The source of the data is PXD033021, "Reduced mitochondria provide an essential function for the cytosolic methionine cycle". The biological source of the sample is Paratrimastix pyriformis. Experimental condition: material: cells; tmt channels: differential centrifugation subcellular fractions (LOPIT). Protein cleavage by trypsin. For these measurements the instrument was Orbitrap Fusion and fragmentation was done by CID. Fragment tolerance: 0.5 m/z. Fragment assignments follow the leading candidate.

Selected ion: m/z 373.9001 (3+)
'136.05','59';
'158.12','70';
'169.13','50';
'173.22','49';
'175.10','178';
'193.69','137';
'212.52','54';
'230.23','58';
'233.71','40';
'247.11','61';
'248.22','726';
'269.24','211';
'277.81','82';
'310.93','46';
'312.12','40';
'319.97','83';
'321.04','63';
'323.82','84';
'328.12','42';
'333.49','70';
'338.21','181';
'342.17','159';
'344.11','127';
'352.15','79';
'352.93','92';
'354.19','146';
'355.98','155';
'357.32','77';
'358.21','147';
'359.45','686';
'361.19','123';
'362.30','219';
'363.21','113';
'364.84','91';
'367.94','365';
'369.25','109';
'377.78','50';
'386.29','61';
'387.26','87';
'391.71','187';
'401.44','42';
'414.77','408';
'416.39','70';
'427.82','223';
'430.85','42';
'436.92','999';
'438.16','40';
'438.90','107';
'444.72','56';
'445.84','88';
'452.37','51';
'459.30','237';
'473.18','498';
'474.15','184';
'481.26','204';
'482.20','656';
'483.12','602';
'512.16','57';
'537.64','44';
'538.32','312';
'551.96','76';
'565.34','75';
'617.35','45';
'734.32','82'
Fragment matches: 136.05: Imm-Y, 158.12: y1-NH3+, 175.10: y1+, 193.69: b1++, 338.21: y2+, 342.17: b4++, 358.21: a1+, 386.29: b1+, 391.71: b5++, 473.18: b6++, 538.32: y4+, 565.34: b3-NH3+, 734.32: y6+
Likeliest peptide: (tmt)-RPVTVYR (0.99)
Modifications: a TMT 6/10/11-plex tag on the N-terminus
Monoisotopic mass: 1118.6763 Da
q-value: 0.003
Residues the ladder does not order: P2-V3